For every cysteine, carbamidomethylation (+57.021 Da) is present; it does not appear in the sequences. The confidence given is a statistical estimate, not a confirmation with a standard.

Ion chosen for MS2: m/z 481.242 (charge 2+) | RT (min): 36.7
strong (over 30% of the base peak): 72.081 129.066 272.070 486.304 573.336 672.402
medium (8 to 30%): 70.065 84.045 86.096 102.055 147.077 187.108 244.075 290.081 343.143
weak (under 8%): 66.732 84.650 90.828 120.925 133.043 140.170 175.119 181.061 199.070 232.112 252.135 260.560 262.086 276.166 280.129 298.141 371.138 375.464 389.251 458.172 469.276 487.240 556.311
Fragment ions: [(70.07, "imm P"), (72.08, "imm V"), (84.05, "imm E-H2O"), (86.10, "imm L/I"), (102.06, "a1"), (133.04, "imm C(cam)"), (175.12, "y1"), (187.11, "VS internal"), (262.09, "a2"), (272.07, "b2-H2O"), (276.17, "y2"), (290.08, "b2"), (371.14, "b3-H2O"), (389.25, "y3"), (458.17, "b4-H2O"), (469.28, "y4-NH3"), (486.30, "y4"), (556.31, "y5-NH3"), (573.34, "y5"), (672.40, "y6")]
Best hit: ECVSPITR
Confidence in the match: tentative
Other possibilities: ECVSPLTR (tentative)
Mass alone cannot separate the I and L versions.

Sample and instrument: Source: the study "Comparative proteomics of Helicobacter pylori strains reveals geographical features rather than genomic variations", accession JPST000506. Sample conditions: organism: Helicobacter pylori. Digestion of the proteins employed trypsin.